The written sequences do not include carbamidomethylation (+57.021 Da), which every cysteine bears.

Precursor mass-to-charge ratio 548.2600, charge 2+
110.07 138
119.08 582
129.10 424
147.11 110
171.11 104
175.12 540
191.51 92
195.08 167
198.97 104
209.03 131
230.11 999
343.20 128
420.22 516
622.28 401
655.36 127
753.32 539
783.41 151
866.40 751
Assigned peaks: 175.12 y1 | 420.22 y4 | 622.28 y6 | 753.32 y7 | 866.40 y8 | 230.11 b2 | 343.20 b3
Peptide call: TQLMSDGTSR
How sure: 99%
Other possibilities: none in contention
Formula: C42H74N14O18S
Calculated mass: 1094.5026 Da
Precursor error: +2.6 ppm
Bond coverage: 5 of 9
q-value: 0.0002
From protein: Alcohol dehydrogenase 6 (ADH6, P28332)
Position in protein: 121-130
Species: Homo sapiens
Observed mass: 1094.505 Da

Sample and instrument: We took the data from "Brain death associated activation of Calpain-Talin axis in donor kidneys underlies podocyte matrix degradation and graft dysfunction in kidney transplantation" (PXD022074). Species sampled: Homo sapiens. Recorded for this sample: run type: fraction series; material: kidney cortex biopsy, pooled; fraction: gel slice 04. The peptides come from proteins digested with trypsin. These spectra were measured on Q Exactive HF.